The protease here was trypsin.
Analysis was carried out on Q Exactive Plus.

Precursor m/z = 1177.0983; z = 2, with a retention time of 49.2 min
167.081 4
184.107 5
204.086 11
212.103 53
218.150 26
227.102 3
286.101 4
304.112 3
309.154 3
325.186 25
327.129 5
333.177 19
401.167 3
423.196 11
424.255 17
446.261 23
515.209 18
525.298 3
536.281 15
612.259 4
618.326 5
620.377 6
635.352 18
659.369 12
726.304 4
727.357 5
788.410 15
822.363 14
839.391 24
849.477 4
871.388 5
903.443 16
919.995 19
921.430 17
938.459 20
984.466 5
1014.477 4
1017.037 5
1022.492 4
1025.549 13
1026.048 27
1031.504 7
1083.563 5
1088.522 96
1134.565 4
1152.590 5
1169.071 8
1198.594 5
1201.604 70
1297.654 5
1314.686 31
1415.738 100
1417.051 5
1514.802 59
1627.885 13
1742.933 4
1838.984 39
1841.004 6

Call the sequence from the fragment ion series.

Neutral precursor mass: 2352.182 Da, from m/z 1177.0983 at charge 2+.

y ladder as read from the C-terminus, with water plus a proton (19.018) as the base:
y2 218.150: +199.132 = a gap that could be A + K
y3 333.177: +115.027 = D
y4 446.261: +113.084 = L/I
y6 659.369: +213.108 = a gap that could be G + R, or N + V
y7 788.410: +129.041 = E
y8 903.443: +115.033 = D
y9 1031.504: +128.061 = Q
y10 1088.522: +57.018 = G
y11 1201.604: +113.082 = L/I
y12 1314.686: +113.082 = L/I
y13 1415.738: +101.052 = T
y14 1514.802: +99.064 = V
y15 1627.885: +113.083 = L/I
y17 1838.984: +211.099 = a gap that could be N + P
Remaining mass between the last y ion and MH+: 514.21 = a gap that this step does not resolve

With a proton (1.007) as the starting point, the b ladder from the N-terminus reads:
b(n) 304.112: +303.105 = a gap that this step does not resolve
b(n) 401.167: +97.055 = P
b(n) 515.209: +114.042 = N
b(n) 612.259: +97.050 = P
b(n) 726.304: +114.045 = N
b(n) 839.391: +113.087 = L/I
b(n) 938.459: +99.068 = V
b(n) 1152.590: +214.131 = a gap that could be L/I + T

Combined: [303.105 Da]PNPNLVTLLGQDE[213.108 Da]LD[199.132 Da]. These steps give only the mass of each gap. Any L could be I.

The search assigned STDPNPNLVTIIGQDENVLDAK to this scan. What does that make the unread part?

303.105: STD, 303.107 by calculation
213.108: NV, 213.111 by calculation
199.132: AK, 199.132 by calculation
The whole peptide comes to 2352.181 Da, against 2352.182 measured.

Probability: 99%
Fragment matches: 218.150 y2, 333.177 y3, 446.261 y4, 659.369 y6, 788.410 y7, 903.443 y8, 1031.504 y9, 1088.522 y10, 1201.604 y11, 1314.686 y12, 1415.738 y13, 1514.802 y14, 1627.885 y15, 1838.984 y17, 919.995 y17++, 1025.549 y19++, 304.112 b3, 401.167 b4, 515.209 b5, 612.259 b6, 726.304 b7, 839.391 b8, 938.459 b9, 1152.590 b11, 1014.477 y9-NH3, 1297.654 y12-NH3, 1017.037 y19-NH3++, 286.101 b3-H2O, 822.363 b8-NH3, 921.430 b9-NH3, 1134.565 b11-H2O, 184.107 PN-CO internal, 212.103 PN internal, 309.154 PNP internal, 325.186 PNL internal, 327.129 DPN internal, 423.196 PNPN internal, 424.255 PNLV internal, 536.281 PNPNL internal, 635.352 PNPNLV internal, 1026.048 y19++ M+1